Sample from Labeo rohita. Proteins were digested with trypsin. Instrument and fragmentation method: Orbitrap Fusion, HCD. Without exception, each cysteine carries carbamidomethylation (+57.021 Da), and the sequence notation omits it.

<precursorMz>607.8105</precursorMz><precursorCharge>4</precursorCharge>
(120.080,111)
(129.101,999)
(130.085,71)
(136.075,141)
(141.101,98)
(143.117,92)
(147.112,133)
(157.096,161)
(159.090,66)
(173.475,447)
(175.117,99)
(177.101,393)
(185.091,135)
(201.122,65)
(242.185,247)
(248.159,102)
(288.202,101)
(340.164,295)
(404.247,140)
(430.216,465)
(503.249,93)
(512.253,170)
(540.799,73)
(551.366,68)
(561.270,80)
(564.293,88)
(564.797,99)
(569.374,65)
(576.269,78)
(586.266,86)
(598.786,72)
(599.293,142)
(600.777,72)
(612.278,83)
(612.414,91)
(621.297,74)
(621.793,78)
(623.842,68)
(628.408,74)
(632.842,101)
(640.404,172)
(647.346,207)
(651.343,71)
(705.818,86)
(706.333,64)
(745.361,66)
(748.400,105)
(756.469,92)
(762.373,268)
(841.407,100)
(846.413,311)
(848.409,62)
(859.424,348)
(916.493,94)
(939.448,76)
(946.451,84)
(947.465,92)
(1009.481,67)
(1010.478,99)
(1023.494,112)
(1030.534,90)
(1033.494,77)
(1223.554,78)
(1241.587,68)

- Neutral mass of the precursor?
  It is 2427.213 Da, since (m/z − 1.00728) × 4 gives that value.

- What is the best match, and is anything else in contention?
  LKPASGRPLCPSMSSPDGWGVTK (99%)

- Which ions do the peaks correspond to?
    129.101 y1-H2O
  430.216 y8++
  859.424 y8
  762.373 y7
  242.185 b2
  647.346 y6
  404.247 y4
  147.112 y1
  248.159 y2
  632.842 b12++
  841.407 y8-H2O
  946.451 y9
  1033.494 y10
  540.799 b10++
  130.085 y1-NH3
  623.842 b12-H2O++
  159.090 immonium W

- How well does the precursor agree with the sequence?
  The calculated m/z equals 607.8082; accordingly, the error equals +3.7 ppm.

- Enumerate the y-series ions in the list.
  y1, y2, y4, y6, y7, y8, y9 and y10.

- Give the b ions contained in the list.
  b2, b10 and b12.